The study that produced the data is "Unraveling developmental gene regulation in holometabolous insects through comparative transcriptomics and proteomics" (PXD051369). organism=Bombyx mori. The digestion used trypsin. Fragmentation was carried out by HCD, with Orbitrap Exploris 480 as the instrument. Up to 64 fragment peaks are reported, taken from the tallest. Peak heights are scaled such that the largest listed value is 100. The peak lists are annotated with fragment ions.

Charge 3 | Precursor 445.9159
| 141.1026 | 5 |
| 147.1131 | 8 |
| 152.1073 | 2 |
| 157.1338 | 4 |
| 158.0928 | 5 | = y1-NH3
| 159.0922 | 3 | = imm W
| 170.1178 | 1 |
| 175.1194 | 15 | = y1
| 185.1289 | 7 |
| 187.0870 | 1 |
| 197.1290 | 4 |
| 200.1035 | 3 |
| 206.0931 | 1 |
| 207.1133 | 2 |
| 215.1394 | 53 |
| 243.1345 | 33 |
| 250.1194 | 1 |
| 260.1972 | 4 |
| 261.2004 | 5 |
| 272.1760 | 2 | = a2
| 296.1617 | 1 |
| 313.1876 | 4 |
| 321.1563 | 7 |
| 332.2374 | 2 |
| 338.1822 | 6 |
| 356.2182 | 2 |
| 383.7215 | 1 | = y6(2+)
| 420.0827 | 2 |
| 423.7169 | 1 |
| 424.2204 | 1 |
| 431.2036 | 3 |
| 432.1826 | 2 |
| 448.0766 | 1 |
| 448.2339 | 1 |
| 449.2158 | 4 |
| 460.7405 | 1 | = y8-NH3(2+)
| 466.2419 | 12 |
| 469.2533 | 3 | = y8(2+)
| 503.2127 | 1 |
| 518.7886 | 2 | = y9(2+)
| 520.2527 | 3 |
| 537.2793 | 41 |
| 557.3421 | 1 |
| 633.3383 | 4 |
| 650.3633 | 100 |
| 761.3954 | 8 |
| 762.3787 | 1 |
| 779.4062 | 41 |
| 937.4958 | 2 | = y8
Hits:
#1 LWVGNGQH[Carbamidomethyl]IVR (35%)
#2 another sequence or form (65%)
Neutral mass: 1334.726 Da